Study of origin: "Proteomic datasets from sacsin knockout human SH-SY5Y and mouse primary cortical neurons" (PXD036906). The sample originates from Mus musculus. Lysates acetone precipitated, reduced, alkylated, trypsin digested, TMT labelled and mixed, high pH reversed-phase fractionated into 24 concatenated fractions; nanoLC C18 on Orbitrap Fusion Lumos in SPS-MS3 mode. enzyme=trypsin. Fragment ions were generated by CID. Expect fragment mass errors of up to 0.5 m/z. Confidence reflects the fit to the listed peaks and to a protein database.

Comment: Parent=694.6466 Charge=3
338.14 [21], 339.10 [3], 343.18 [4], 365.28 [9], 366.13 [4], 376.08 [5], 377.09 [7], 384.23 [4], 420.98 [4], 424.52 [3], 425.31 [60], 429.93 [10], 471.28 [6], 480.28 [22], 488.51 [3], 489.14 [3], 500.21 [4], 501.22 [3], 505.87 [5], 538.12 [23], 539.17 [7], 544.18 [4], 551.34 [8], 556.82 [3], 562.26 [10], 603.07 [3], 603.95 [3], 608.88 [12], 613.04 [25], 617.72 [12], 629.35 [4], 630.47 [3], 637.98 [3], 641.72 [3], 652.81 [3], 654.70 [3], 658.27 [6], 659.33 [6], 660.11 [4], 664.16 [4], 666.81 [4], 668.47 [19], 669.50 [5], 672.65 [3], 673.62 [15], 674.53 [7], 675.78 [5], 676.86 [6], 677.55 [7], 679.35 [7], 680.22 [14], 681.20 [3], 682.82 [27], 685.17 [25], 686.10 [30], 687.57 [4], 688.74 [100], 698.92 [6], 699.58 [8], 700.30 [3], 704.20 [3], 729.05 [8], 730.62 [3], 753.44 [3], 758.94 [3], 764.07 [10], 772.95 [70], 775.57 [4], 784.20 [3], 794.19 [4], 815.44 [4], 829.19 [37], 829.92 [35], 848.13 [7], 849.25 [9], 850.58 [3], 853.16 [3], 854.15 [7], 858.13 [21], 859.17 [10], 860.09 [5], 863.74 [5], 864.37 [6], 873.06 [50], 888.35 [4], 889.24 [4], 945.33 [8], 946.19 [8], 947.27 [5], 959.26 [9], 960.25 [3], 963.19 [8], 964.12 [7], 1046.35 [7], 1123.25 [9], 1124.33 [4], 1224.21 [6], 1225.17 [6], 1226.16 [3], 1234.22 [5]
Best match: [TMT6plex]-PGC[Carbamidomethyl]NAETC[Carbamidomethyl]DYFLSYR, very high, 99%
PTMs: a TMT 6/10/11-plex tag on the N-terminus, carbamidomethylation on C3 and carbamidomethylation on C8; Molecular formula: C87[13C]4H133N22[15N]O29S2; Monoisotopic mass: 2080.9186 Da; Mass error: -0.3 ppm; Protein's organism: Mus musculus
What each peak is:
338.14  y2
365.28  b5(2+)
384.23  b2
425.31  y3
480.28  b7(2+)
538.12  y4
539.17  y4 M+1
544.18  b3
551.34  b8-H2O(2+)
562.26  y8(2+)
608.88  b9-H2O(2+)
613.04  y9(2+)
617.72  b9(2+)
658.27  b4
685.17  y5
688.74  parent-H2O(3+)
729.05  b5
772.95  b11(2+)
829.19  b12(2+)
858.13  b6
859.17  b6 M+1
873.06  b13(2+)
945.33  b14-H2O(2+) or y7-H2O
959.26  b7
960.25  b7 M+1
963.19  y7
1123.25  y8
1124.33  y8 M+1
1234.22  b9